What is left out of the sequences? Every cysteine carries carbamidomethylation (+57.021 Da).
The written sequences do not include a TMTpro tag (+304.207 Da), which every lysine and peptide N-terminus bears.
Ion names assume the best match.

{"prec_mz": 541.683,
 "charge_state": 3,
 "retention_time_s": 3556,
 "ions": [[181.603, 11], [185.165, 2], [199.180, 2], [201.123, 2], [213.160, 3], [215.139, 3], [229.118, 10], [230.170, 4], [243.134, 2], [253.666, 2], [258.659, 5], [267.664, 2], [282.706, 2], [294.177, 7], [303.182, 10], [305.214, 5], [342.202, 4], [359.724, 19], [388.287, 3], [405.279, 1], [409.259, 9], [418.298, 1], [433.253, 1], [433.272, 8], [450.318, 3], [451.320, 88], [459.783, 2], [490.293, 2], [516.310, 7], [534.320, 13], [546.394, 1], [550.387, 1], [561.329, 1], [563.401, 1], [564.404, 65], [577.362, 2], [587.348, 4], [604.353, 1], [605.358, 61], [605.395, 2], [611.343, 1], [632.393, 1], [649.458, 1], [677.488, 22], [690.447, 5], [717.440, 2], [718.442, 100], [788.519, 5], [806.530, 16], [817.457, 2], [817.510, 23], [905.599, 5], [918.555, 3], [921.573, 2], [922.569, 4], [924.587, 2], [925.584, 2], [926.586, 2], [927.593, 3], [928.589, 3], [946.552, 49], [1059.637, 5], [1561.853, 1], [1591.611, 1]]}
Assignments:
- y1, 451.320
- y2, 564.404
- y2^2+, 282.706
- y3, 677.488
- y4, 806.530
- y5, 905.599
- b1, 433.272
- b2, 534.320
- b3, 605.358
- b4, 718.442
- b5, 817.510
- b6, 946.552
- b7, 1059.637
- y2-H2O, 546.394
- y4-H2O, 788.519
- b2-H2O, 516.310
- b3-H2O, 587.348
- a1, 405.279
- a3, 577.362
- a4, 690.447
- a6, 918.555
- LV-CO internal, 185.165
- VE-CO internal, 201.123
- LV internal, 213.160
- EL-CO internal, 215.139
- VE internal, 229.118
- EL internal, 243.134
- LVE internal, 342.202
- whole tag, 305.214
Candidate: QTALVELLK
Posterior probability: 99%
Alternatives: none found
Modifications: only the fixed ones
Chemical formula: C62[13C]14H133N13[15N]4O20
Theoretical neutral mass: 1622.0264 Da
Matched intensity: 81%
Bond coverage: 8 of 8
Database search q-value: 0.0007
From protein: Albumin (ALB, P02769)
Precursor neutral mass: 1622.027 Da
Residues whose order the peaks leave open: none

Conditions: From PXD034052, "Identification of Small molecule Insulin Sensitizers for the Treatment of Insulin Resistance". The origin of the sample is Mus musculus. Experimental condition: multiplex: pooled TMTpro-16plex channels of mixed experimental conditions. The digestion used trypsin. Data were collected with HCD fragmentation on Orbitrap Eclipse.